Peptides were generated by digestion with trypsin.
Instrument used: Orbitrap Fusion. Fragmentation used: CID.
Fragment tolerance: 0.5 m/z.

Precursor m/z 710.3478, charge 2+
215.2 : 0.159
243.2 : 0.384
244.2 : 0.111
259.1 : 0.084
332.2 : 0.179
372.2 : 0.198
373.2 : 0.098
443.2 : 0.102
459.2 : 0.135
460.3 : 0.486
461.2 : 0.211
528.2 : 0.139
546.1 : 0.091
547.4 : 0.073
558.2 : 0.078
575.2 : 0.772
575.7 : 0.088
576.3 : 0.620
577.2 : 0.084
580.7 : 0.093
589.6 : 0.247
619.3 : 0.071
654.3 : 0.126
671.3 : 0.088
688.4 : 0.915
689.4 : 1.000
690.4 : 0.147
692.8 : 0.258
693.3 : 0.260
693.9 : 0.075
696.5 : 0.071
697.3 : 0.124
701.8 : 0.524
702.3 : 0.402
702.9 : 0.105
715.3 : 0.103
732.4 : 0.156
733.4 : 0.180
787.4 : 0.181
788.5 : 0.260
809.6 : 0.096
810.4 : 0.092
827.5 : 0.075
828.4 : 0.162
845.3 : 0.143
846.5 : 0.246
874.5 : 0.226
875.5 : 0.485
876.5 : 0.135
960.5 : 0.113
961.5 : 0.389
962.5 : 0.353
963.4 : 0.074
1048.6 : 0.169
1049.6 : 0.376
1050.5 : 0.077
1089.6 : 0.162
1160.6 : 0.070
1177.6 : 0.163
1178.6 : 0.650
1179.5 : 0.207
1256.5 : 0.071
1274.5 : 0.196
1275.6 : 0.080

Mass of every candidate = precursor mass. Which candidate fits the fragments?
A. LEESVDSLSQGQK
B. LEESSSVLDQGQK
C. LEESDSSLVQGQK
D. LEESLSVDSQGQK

(B)
Ion types: b and y; matched: 12 for A, 17 for B, 11 for C and 11 for D.

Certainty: 0.99
Labelled peaks: y6+ = 688.4 | y5+ = 575.2 | parent-H2O++ = 701.8 | y4+ = 460.3 | y9+ = 961.5 | b2+ = 243.2 | y8+ = 874.5 | b3+ = 372.2 | y7+ = 787.4 | y3+ = 332.2 | y10+ = 1048.6 | y11+ = 1177.6 | a2+ = 215.2 | b7+ = 732.4 | b8+ = 845.3 | b5-H2O+ = 528.2 | b4+ = 459.2 | b9+ = 960.5 | y4-NH3+ = 443.2 | y5-NH3+ = 558.2 | b8-H2O+ = 827.5 | b12-NH3+ = 1256.5 | y11-NH3+ = 1160.6